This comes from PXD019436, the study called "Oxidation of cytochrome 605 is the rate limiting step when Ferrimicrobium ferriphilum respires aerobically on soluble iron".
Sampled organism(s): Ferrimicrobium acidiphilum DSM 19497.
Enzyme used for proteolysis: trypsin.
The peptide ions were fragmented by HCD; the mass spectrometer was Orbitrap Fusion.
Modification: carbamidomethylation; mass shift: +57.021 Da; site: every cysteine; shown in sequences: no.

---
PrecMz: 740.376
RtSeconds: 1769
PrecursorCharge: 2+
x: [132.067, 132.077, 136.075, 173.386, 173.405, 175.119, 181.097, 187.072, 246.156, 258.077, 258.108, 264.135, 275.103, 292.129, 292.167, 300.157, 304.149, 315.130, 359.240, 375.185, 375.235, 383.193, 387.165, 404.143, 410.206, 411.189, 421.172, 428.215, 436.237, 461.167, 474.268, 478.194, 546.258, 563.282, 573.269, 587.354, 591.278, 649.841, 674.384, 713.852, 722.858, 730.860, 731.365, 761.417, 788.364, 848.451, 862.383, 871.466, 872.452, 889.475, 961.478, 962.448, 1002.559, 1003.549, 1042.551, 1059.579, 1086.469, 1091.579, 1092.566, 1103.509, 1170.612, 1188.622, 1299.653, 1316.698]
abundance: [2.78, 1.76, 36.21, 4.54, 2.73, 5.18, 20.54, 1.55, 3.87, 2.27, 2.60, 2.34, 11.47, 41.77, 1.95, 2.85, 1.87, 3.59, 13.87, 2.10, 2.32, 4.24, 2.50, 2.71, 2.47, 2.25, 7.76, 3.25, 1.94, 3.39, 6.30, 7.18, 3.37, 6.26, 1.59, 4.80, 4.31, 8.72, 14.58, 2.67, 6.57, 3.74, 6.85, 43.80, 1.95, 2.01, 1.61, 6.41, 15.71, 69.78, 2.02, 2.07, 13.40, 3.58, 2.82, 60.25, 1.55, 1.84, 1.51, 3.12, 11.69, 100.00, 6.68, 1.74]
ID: YQEGIQSSIDLAR
Confidence in the match: very strong
Elemental formula: C63H102N18O23
Explained intensity: 86%
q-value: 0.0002
Residues whose order the peaks leave open: Y1-Q2
Fragment ions: {"immonium Y": 136.075, "y1": 175.119, "int. EG": 187.072, "y2": 246.156, "int. QE": 258.108, "a2": 264.135, "b2-NH3": 275.103, "b2": 292.129, "int. EGI": 300.157, "int. QEG": 315.130, "y3": 359.240, "b3-NH3": 404.143, "b3": 421.172, "int. QEGI": 428.215, "y8-H2O++": 436.237, "b4-NH3": 461.167, "y4": 474.268, "b4": 478.194, "a5": 563.282, "b5-H2O": 573.269, "y5": 587.354, "b5": 591.278, "y12-H2O++": 649.841, "y6": 674.384, "precursor-H2O++": 731.365, "y7": 761.417, "b7-H2O": 788.364, "y8-H2O": 871.466, "y8-NH3": 872.452, "y8": 889.475, "y9": 1002.559, "y10-NH3": 1042.551, "y10": 1059.579, "b10-H2O": 1103.509, "y11-H2O": 1170.612, "y11": 1188.622, "y12-NH3": 1299.653}